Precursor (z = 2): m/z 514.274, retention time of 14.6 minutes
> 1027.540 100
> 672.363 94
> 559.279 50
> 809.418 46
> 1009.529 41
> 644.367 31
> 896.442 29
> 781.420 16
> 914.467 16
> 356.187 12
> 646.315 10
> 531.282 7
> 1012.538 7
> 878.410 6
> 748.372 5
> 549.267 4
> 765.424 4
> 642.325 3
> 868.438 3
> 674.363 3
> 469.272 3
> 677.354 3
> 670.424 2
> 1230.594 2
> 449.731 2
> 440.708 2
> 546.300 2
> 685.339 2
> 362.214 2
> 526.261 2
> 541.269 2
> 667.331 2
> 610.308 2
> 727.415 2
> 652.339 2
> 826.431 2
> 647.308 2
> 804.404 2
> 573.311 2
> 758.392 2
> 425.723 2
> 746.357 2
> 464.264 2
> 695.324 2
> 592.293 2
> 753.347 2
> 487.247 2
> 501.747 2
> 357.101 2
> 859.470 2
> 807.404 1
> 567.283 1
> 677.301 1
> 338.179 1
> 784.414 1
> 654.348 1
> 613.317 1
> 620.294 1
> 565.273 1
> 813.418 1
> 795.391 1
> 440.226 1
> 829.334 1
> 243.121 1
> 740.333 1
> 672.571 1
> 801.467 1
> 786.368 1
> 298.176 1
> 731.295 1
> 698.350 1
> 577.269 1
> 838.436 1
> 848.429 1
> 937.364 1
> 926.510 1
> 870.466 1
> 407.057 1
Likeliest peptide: SRVSEIHSL - high
Modified residues: none
Monoisotopic mass: 1026.5458 Da
Matched intensity: 69%
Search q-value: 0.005
Source protein: Rho GTPase-activating protein 26 (ARHGAP26, Q9UNA1)
Organism: Homo sapiens
Order not shown by the fragments: S1-R2, S4-E5
Labelled peaks: 338.18 is y3-18, 356.19 is y3, 469.27 is y4, 531.28 is a5, 541.27 is b5-18, 559.28 is b5, 644.37 is a6, 654.35 is b6-18, 667.33 is y6-18, 672.36 is b6, 685.34 is y6, 781.42 is a7, 784.41 is y7, 809.42 is b7, 896.44 is b8, 1027.54 is precursor

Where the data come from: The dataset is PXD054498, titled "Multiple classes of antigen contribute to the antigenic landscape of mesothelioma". Sampled organism(s): Homo sapiens. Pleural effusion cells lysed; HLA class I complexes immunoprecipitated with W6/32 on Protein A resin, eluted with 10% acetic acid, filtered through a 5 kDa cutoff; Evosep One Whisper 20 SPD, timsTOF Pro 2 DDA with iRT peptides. Sample conditions: material: pleural effusion cells; clinical group: epithelioid malignant pleural mesothelioma; extract: HLA class I peptides (W6/32 immunoprecipitation). Note that the peptides were measured with no protease digestion. Measured on Bruker Daltonics timsTOF series.